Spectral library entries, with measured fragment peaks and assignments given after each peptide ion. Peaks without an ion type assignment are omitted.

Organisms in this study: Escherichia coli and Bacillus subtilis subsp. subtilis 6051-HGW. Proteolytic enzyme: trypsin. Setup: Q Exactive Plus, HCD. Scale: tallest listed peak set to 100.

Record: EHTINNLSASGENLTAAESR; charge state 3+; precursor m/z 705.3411
187.070 <8> = internal-GE,
262.150 <31> = y2+,
267.110 <8> = b2+,
355.168 <9> = b6++,
391.196 <9> = y3+,
462.229 <14> = y4+,
533.268 <35> = y5+,
634.316 <100> = y6+,
709.322 <31> = b6+,
747.401 <17> = y7+,
822.409 <28> = b7+,
861.442 <17> = y8+,
891.436 <11> = b8-H2O+,
1047.511 <29> = y10+,
1067.528 <9> = b10+,
1117.503 <8> = y11-NH3+,
1134.540 <12> = y11+
Posterior probability: 0.99

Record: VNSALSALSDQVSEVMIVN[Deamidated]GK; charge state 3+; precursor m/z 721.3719
202.082 <10> = internal-NS,
204.134 <23> = y2+,
214.117 <15> = b2+,
244.092 <10> = internal-DQ,
273.118 <16> = internal-NSA,
283.142 <17> = b3-H2O+,
301.150 <17> = b3+,
319.161 <99> = y3+,
331.125 <19> = internal-SDQ,
386.202 <14> = internal-NSAL,
400.217 <12> = y4-H2O+,
418.230 <63> = y4+,
485.278 <12> = b5+,
531.317 <39> = y5+,
643.342 <19> = b7+,
662.347 <74> = y6+,
756.427 <18> = b8+,
761.424 <40> = y7+,
890.460 <19> = y8+,
977.499 <100> = y9+,
1076.573 <18> = y10+,
1086.551 <14> = b11+
Posterior probability: 0.98